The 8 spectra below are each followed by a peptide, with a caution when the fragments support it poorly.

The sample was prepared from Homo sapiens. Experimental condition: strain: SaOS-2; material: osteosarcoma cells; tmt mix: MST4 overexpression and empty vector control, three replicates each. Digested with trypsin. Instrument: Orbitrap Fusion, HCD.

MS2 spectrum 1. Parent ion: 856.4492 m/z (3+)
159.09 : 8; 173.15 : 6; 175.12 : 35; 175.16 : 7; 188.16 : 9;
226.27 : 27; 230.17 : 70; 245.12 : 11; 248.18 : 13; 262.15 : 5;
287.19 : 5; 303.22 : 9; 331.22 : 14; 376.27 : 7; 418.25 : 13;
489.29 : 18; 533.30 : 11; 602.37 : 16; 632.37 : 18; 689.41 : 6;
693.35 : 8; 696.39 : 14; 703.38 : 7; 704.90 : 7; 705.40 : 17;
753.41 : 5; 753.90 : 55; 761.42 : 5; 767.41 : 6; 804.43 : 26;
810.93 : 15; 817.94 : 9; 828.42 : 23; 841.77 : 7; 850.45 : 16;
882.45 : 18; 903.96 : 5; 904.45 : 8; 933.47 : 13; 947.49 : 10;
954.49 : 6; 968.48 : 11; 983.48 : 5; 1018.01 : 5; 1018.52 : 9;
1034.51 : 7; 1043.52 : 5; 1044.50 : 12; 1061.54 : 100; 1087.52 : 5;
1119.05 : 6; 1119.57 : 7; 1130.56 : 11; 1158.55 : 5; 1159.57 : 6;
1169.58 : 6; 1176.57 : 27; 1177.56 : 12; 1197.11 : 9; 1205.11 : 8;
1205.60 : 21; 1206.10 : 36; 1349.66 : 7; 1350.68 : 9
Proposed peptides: {"[+229.1629]-TSALSDETK[+229.1629]N[+0.9840]NWEVSALSR": 0.99}
Modifications: a TMT 6/10/11-plex tag on the N-terminus, a TMT 6/10/11-plex tag on K9 and deamidation on N10
Share of listed intensity explained: 68%
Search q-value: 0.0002
Labelled peaks: 159.09 immonium W; 175.12 y1; 230.17 whole tag; 245.12 y2-NH3; 262.15 y2; 303.22 a1; 331.22 b1; 418.25 b2; 489.29 b3; 533.30 y5; 602.37 b4; 632.37 y6; 689.41 b5; 696.39 b9(2+); 703.38 internal DETK[+229.1629]; 753.90 b10(2+); 767.41 y11(2+); 804.43 b6; 810.93 b11(2+); 817.94 y12(2+); 850.45 prec-H2O(3+); 882.45 y13(2+); 903.96 b12(2+); 933.47 b7; 947.49 y8; 968.48 b13(2+); 983.48 y15(2+); 1018.01 b14(2+); 1018.52 b14(2+) isotope; 1034.51 b8; 1043.52 y9-H2O; 1044.50 y9-NH3; 1061.54 y9; 1119.05 y18(2+); 1158.55 y10-H2O; 1176.57 y10; 1197.11 b18(2+)

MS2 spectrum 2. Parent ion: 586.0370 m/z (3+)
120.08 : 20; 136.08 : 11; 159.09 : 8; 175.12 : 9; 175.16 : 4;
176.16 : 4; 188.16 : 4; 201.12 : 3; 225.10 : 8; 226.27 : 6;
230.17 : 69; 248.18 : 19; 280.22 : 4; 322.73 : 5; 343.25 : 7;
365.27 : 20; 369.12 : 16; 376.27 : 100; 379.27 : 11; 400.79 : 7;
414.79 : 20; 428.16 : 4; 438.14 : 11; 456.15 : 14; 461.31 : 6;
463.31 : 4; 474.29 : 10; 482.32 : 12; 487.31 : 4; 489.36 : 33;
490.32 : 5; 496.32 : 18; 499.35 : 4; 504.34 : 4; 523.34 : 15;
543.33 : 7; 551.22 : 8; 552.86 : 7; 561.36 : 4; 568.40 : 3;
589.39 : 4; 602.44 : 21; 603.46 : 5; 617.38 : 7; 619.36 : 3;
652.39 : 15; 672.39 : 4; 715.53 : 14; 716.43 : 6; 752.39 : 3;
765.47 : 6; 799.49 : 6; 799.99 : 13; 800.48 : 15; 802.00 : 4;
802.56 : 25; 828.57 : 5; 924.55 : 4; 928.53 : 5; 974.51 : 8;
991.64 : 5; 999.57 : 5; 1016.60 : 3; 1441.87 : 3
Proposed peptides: {"[+229.1629]-K[+229.1629]GIAYIEFK[+229.1629]": 0.99}
Modifications: a TMT 6/10/11-plex tag on the N-terminus, a TMT 6/10/11-plex tag on K1 and a TMT 6/10/11-plex tag on K9
Share of listed intensity explained: 46%
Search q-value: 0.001
Cleavage: one end was not made by the enzyme
Labelled peaks: 120.08 immonium F; 136.08 immonium Y; 230.17 whole tag; 322.73 b2(2+); 376.27 y1; 379.27 b3(2+); 414.79 b4(2+); 487.31 b5-H2O(2+); 496.32 b5(2+); 523.34 y2; 552.86 b6(2+); 617.38 b7(2+); 652.39 y3; 765.47 y4; 828.57 b4; 928.53 y5; 991.64 b5; 999.57 y6

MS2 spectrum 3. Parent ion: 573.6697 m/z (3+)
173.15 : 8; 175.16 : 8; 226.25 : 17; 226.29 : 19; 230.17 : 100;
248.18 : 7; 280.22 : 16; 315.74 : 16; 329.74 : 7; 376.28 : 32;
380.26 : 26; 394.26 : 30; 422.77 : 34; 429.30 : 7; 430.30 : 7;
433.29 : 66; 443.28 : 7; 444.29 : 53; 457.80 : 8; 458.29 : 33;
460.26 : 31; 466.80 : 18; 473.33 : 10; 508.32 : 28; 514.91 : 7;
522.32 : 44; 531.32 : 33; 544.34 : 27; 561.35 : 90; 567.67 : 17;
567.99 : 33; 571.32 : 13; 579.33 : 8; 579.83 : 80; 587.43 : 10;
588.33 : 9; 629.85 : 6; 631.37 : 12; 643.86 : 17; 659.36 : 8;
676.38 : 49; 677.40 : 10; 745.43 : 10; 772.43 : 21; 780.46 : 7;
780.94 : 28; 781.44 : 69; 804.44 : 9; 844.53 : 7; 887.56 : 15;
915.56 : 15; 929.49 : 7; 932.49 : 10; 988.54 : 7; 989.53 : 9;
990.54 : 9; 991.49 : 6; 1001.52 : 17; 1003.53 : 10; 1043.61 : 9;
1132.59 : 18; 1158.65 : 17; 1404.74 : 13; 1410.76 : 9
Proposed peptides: {"[+229.1629]-K[+229.1629]AEGAQN[+0.9840]QGK[+229.1629]": 0.99}
Modifications: a TMT 6/10/11-plex tag on the N-terminus, a TMT 6/10/11-plex tag on K1, deamidation on N7 and a TMT 6/10/11-plex tag on K10
Share of listed intensity explained: 56%
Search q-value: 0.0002
Labelled peaks: 230.17 whole tag; 329.74 b2(2+); 376.28 y1; 394.26 b3(2+); 422.77 b4(2+); 433.29 y2; 458.29 b5(2+); 522.32 b6(2+); 544.34 y3-NH3; 561.35 y3; 567.67 prec-H2O(3+); 567.99 prec-NH3(3+); 571.32 b7-NH3(2+); 579.83 b7(2+); 587.43 b1; 643.86 b8(2+); 659.36 y4-NH3; 676.38 y4; 804.44 y5; 844.53 b4; 915.56 b5; 932.49 y7; 1043.61 b6; 1132.59 y9; 1158.65 b7

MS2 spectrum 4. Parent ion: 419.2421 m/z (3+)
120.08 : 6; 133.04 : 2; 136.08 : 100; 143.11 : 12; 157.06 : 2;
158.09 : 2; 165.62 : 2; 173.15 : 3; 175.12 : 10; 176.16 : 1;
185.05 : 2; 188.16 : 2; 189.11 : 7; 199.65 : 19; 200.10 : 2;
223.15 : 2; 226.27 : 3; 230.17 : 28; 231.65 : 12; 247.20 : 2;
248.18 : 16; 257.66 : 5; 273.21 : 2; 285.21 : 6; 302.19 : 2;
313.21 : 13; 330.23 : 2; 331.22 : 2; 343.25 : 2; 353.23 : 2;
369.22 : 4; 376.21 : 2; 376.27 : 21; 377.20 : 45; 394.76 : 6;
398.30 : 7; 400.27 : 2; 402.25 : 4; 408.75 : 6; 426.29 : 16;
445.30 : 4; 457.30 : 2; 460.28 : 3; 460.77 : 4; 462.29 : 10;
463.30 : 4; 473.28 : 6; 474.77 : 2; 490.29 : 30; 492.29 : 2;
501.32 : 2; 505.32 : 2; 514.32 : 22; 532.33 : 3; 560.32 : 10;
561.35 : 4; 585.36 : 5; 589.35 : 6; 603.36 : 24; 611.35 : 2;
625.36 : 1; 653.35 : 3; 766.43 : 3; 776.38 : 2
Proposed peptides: {"[+229.1629]-M[+15.9949]IYAS[-18.0106]SK[+229.1629]": 0.60, "[+229.1629]-M[+15.9949]IYASS[-18.0106]K[+229.1629]": 0.30}
Same sequence; the site is what is uncertain.
Labelled peaks, taking the likeliest candidate: 136.08 immonium Y; 157.06 internal S[-18.0106]S; 223.15 y2-H2O(2+); 230.17 whole tag; 257.66 y3-H2O(2+); 302.19 y4(2+); 376.27 y1; 377.20 b1; 426.29 b2-CH4SO; 445.30 y2-H2O; 462.29 a2; 463.30 y2; 490.29 b2; 514.32 y3-H2O; 532.33 y3; 585.36 y4-H2O; 589.35 b3-CH4SO; 603.36 y4; 625.36 a3; 653.35 b3; 766.43 y5

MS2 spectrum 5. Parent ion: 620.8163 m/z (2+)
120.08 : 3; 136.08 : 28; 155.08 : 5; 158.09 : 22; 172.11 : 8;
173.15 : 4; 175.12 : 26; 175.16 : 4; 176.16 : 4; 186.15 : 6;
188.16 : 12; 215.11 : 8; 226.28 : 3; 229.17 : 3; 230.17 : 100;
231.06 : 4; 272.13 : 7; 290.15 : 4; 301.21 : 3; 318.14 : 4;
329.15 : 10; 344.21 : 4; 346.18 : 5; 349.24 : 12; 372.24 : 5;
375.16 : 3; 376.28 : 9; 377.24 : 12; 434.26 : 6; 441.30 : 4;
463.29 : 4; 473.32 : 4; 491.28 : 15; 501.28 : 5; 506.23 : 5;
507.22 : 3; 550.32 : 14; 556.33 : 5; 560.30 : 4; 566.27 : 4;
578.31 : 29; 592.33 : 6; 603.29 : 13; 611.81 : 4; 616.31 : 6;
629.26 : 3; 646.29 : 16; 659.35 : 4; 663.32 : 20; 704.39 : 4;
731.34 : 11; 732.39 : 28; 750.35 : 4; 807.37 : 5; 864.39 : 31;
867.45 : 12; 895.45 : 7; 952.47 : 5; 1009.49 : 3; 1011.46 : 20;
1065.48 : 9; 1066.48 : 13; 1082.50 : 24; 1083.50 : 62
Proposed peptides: {"[+229.1629]-FGGSPGYGGGR": 0.99}
Modifications: a TMT 6/10/11-plex tag on the N-terminus
Share of listed intensity explained: 62%
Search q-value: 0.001
Cleavage: one end was not made by the enzyme
Labelled peaks: 120.08 immonium F; 136.08 immonium Y; 155.08 internal PG; 158.09 y1-NH3; 175.12 y1; 215.11 y2-NH3; 230.17 whole tag; 272.13 y3-NH3; 318.14 internal PGY; 329.15 y4-NH3; 346.18 y4; 349.24 a1; 375.16 internal PGYG; 377.24 b1; 434.26 b2; 463.29 a3; 491.28 b3; 550.32 a4; 560.30 b4-H2O; 578.31 b4; 611.81 prec-H2O(2+); 646.29 y7-NH3; 663.32 y7; 732.39 b6; 750.35 y8; 807.37 y9; 864.39 y10; 867.45 a7; 895.45 b7; 952.47 b8; 1009.49 b9

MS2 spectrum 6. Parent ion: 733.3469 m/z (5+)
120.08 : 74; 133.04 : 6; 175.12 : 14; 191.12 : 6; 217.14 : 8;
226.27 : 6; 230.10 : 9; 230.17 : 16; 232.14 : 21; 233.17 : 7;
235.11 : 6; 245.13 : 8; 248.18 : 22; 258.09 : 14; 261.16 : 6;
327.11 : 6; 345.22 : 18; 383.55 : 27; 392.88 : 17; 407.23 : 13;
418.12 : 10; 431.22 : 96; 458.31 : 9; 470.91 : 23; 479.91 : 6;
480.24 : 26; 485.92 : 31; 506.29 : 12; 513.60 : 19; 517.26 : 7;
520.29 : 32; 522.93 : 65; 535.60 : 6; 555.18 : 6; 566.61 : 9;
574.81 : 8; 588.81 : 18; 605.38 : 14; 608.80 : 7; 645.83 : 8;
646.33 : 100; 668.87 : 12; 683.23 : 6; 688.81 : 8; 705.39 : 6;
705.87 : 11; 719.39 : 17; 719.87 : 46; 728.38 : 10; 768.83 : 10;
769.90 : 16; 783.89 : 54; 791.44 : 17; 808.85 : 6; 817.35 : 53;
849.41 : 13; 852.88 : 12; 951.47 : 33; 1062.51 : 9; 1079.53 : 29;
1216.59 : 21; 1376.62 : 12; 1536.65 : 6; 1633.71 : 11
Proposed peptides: {"[+229.1629]-K[+229.1629]YC[+57.0215]EHDFQMLFAPC[+57.0215]C[+57.0215]HQC[+57.0215]GEFIIGR at M+1": 0.99}
Modifications: a TMT 6/10/11-plex tag on the N-terminus, a TMT 6/10/11-plex tag on K1, carbamidomethylation on C3, carbamidomethylation on C14, carbamidomethylation on C15 and carbamidomethylation on C18
Share of listed intensity explained: 77%
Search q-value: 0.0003
Labelled peaks: 120.08 immonium F; 133.04 immonium C(cam); 175.12 y1; 217.14 internal ML-CO; 230.10 internal PC[+57.0215]-CO; 230.17 whole tag; 232.14 y2; 233.17 internal LF-CO; 245.13 internal ML; 258.09 internal PC[+57.0215]; 261.16 internal LF; 345.22 y3; 392.88 b5(3+); 418.12 internal PC[+57.0215]C[+57.0215]; 431.22 b6(3+); 458.31 y4; 480.24 b7(3+); 520.29 b4(2+); 522.93 b8(3+); 555.18 internal PC[+57.0215]C[+57.0215]H; 566.61 b9(3+); 588.81 b5(2+); 605.38 y5; 608.80 y10(2+); 646.33 b6(2+); 688.81 y11(2+); 719.87 b7(2+); 768.83 y12(2+); 783.89 b8(2+); 791.44 y7; 808.85 y13-NH3(2+); 817.35 y13(2+); 849.41 b9(2+); 852.88 y14(2+); 951.47 y8; 1062.51 y9-NH3; 1079.53 y9; 1216.59 y10; 1376.62 y11; 1536.65 y12; 1633.71 y13

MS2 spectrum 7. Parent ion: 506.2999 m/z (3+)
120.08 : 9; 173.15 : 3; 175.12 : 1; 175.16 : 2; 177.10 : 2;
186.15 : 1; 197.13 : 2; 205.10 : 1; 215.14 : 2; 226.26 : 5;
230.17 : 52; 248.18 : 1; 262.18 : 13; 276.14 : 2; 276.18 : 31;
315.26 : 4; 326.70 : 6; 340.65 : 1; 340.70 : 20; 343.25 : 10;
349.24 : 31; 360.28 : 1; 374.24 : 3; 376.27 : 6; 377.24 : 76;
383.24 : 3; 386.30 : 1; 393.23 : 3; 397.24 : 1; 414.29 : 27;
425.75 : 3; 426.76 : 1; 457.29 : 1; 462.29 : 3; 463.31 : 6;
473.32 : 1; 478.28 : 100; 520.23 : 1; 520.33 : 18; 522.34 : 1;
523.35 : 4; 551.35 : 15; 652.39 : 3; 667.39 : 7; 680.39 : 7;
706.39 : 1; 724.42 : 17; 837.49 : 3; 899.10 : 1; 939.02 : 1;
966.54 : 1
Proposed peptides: {"[+229.1629]-LAHEIGFGSK[+229.1629]": 0.99}
Modifications: a TMT 6/10/11-plex tag on the N-terminus and a TMT 6/10/11-plex tag on K10
Share of listed intensity explained: 47%
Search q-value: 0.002
Cleavage: one end was not made by the enzyme
Labelled peaks: 120.08 immonium F; 230.17 whole tag; 276.18 b3(2+); 315.26 a1; 340.70 b4(2+); 343.25 b1; 376.27 y1; 386.30 a2; 397.24 b5(2+); 414.29 b2; 425.75 b6(2+); 463.31 y2; 520.33 y3; 523.35 a3; 551.35 b3; 667.39 y4; 680.39 b4; 724.42 y5; 837.49 y6; 966.54 y7

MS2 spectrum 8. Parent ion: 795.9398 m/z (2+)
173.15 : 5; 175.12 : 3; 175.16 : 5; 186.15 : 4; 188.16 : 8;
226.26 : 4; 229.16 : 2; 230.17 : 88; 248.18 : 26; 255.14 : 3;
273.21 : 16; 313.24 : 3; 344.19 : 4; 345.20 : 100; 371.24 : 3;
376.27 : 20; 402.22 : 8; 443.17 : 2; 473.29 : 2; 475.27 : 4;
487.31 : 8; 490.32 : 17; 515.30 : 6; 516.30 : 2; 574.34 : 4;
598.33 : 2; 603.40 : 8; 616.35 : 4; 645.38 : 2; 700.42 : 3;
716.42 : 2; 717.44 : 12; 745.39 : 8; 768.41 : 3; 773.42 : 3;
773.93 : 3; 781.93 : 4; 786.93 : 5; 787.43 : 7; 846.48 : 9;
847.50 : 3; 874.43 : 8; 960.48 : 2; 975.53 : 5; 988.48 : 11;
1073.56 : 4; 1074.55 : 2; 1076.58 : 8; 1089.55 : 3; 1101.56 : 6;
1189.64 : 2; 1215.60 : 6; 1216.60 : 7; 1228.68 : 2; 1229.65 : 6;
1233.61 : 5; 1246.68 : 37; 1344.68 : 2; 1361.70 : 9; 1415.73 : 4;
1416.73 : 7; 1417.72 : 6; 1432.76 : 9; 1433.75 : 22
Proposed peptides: {"[+229.1629]-N[+0.9840]GITEENLNK[+229.1629]": 0.99}
Modifications: a TMT 6/10/11-plex tag on the N-terminus, deamidation on N1 and a TMT 6/10/11-plex tag on K10
Share of listed intensity explained: 67%
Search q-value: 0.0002
Labelled peaks: 230.17 whole tag; 345.20 b1; 376.27 y1; 402.22 b2; 473.29 y2-NH3; 487.31 a3; 490.32 y2; 515.30 b3; 598.33 b4-H2O; 603.40 y3; 616.35 b4; 700.42 y4-NH3; 717.44 y4; 745.39 b5; 786.93 prec-H2O(2+); 787.43 prec-NH3(2+); 846.48 y5; 874.43 b6; 960.48 a7; 975.53 y6; 988.48 b7; 1073.56 a8; 1076.58 y7; 1101.56 b8; 1215.60 b9; 1228.68 y9-H2O; 1229.65 y9-NH3; 1246.68 y9